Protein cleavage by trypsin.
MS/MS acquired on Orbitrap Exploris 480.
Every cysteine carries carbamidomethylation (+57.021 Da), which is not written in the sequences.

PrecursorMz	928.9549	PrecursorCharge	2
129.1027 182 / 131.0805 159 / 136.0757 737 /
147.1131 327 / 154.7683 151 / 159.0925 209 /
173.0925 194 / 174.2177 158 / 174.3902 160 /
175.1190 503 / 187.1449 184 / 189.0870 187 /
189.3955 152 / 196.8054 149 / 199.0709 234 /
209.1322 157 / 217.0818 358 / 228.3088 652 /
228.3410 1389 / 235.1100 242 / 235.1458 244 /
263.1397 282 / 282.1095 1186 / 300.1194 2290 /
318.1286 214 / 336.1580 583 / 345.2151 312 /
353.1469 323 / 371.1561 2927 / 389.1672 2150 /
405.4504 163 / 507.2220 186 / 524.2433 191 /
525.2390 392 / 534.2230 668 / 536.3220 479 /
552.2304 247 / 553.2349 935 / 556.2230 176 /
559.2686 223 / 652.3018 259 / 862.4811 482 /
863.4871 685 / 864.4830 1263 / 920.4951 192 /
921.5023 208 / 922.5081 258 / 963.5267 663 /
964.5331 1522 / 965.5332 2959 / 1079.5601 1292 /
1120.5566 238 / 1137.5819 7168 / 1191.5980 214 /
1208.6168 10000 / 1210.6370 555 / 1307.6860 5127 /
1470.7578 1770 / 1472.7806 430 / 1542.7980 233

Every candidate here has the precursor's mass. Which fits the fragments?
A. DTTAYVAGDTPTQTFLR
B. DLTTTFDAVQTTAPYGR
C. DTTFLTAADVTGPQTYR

DTTAYVAGDTPTQTFLR (A). Matched fragment ions of the b and y series: 8 for A, 1 for B and 3 for C.

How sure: near certain, 99%
Peak assignments: 136.0757: imm Y; 175.1190: y1; 189.0870: a2; 199.0709: b2-H2O; 217.0818: b2; 300.1194: b3-H2O; 318.1286: b3; 336.1580: internal TAY; 371.1561: b4-H2O; 389.1672: b4; 534.2230: b5-H2O; 536.3220: y4; 552.2304: b5; 862.4811: y7; 963.5267: y8